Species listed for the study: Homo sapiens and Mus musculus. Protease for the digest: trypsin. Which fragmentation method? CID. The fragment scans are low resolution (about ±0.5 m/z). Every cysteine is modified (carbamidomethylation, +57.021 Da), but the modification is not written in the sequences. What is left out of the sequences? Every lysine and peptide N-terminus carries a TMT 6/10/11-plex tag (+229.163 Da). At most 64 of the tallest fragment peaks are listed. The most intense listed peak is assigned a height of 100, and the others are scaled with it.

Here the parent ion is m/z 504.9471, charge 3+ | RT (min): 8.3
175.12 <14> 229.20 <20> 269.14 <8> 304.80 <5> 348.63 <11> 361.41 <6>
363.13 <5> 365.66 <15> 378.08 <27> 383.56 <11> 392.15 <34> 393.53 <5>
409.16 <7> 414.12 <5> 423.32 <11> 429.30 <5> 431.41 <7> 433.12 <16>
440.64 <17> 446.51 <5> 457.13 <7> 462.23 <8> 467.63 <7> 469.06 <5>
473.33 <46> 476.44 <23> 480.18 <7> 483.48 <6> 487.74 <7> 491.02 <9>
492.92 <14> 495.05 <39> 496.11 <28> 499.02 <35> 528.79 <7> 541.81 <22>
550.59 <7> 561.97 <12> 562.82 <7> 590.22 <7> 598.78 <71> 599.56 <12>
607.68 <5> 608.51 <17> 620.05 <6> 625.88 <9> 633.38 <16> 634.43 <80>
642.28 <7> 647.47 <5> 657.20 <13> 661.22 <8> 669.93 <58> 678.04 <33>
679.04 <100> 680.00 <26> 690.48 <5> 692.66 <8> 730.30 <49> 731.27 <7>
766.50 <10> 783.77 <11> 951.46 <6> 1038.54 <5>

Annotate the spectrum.
175.12: y1 +R, 431.41: y4 +NAA, 633.38: y6 +AM, 730.30: y7 +P, 365.66: y7++, 409.16: y8++ +S, 480.18: y10++ +AA, 528.79: y11++ +P, 457.13: b2 +AR, 348.63: b5++ +PAA, 392.15: b6++ +S, 440.64: b7++ +P, 951.46: b8 +A, 476.44: b8++, 541.81: b9++ +M, 598.78: b10++ +N, 634.43: b11++ +A, 669.93: b12++ +A, 414.12: y4-NH3, 1038.54: y11-H2O, 608.51: b4-NH3, 429.30: a2, 229.20: b2++ or y2-NH3, 499.02: precursor-H2O+++, 731.27: y7 isotope

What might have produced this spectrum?
ARPAASPAMNAAR
Estimated confidence: very high

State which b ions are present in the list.
b2, b5, b6, b7, b8, b9, b10, b11 and b12.

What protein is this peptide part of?
Phosphoribosyl pyrophosphate synthetase-associated protein 1 (Prpsap1, B1AT82, Mus musculus), residues 22 to 34.